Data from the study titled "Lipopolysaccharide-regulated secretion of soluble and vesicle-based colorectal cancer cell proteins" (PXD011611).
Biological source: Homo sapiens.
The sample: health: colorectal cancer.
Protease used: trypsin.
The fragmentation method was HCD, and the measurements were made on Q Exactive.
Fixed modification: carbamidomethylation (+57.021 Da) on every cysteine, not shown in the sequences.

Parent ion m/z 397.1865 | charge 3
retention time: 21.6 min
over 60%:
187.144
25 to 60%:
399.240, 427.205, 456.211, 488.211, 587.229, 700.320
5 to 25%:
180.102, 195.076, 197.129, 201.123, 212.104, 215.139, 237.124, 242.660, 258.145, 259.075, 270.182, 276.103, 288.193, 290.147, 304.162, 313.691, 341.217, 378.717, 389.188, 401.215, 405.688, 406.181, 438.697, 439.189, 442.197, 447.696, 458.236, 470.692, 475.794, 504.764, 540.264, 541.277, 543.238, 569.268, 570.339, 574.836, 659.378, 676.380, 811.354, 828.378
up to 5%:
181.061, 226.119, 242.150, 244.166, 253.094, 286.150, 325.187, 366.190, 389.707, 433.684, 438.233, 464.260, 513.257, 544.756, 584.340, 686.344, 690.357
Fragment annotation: a2 at 187.144, y5 at 700.320, y7-64^2 at 456.211, y7^2 at 488.211, y3 at 427.205, y6-17^2 at 406.181, b2-18 at 197.129, y6 at 828.378, y2 at 290.147, y6-17 at 811.354, b2 at 215.139, internal M(+15.99)Q at 276.103, internal IM(+15.99)Q at 389.188, b7-17^2 at 442.197, y6-18^2 at 405.688, internal HD at 253.094, internal QL at 242.150, y8^2 at 544.756
ID: TIM(+15.99)QLCHDR
Posterior probability: 0.99
Monoisotopic mass: 1188.5380 Da
Error: -0.2 ppm
Matched intensity: 51%
Protein: DNA-directed RNA polymerases I, II, and III subunit RPABC1 (POLR2E, P19388)
Position in protein: 16-24
Neutral mass: 1188.538 Da
Residues the ladder does not order: L5-C6, D8-R9